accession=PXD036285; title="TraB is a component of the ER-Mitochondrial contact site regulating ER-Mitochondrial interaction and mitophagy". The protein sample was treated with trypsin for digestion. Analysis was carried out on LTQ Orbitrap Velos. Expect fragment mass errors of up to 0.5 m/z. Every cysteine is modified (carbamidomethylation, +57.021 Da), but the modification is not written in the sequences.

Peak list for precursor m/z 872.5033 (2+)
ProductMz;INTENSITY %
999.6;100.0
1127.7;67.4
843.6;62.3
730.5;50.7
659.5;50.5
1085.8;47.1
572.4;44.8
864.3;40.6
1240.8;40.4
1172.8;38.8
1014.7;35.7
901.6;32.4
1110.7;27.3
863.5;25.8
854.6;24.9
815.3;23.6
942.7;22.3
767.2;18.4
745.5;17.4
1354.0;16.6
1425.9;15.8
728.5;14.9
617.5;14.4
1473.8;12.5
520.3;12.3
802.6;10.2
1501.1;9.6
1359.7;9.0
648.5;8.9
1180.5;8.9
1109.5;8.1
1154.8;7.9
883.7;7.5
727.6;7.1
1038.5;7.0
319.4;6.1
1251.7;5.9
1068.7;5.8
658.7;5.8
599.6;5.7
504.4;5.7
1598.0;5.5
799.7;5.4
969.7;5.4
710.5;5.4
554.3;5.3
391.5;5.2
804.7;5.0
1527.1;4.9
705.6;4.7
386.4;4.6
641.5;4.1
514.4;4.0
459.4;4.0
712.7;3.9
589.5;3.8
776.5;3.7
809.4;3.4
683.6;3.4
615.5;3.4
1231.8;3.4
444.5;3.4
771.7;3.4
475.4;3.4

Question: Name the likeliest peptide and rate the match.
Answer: DKFLLQGVIASPGVTAK 0.99

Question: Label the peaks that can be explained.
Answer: y11 = 999.6, y12 = 1127.7, y9 = 843.6, y8 = 730.5, y7 = 659.5, b10 = 1085.8, y6 = 572.4, y13 = 1240.8, b11 = 1172.8, b9 = 1014.7, b8 = 901.6, y12-17 = 1110.7, prec-18^2+ = 863.5, y16^2+ = 815.3, y10 = 942.7, b6 = 745.5, y14 = 1354.0, b14 = 1425.9, b6-17 = 728.5, b5 = 617.5, b7 = 802.6, y15 = 1501.1, b11-18 = 1154.8, b8-18 = 883.7, b6-18 = 727.6, y3 = 319.4, b12-18 = 1251.7, b10-17 = 1068.7, b5-18 = 599.6, b4 = 504.4, b16 = 1598.0, y6-18 = 554.3, b3 = 391.5, b15 = 1527.1, y7-18 = 641.5, a5 = 589.5, y5 = 475.4

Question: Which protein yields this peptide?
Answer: Vesicle-associated protein 1-1 (PVA11, Q8VZ95), residues 101 to 117; it is shared, with other genes numbering 2.

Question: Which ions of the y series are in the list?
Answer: y3, y5, y6, y7, y8, y9, y10, y11, y12, y13, y14, y15 and y16.

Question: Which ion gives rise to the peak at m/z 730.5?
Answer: You are looking at y8 at m/z 730.5, which corresponds to the last 8 residues (ASPGVTAK), charge 1+.

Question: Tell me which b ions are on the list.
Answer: b3, b4, b5, b6, b7, b8, b9, b10, b11, b14, b15 and b16.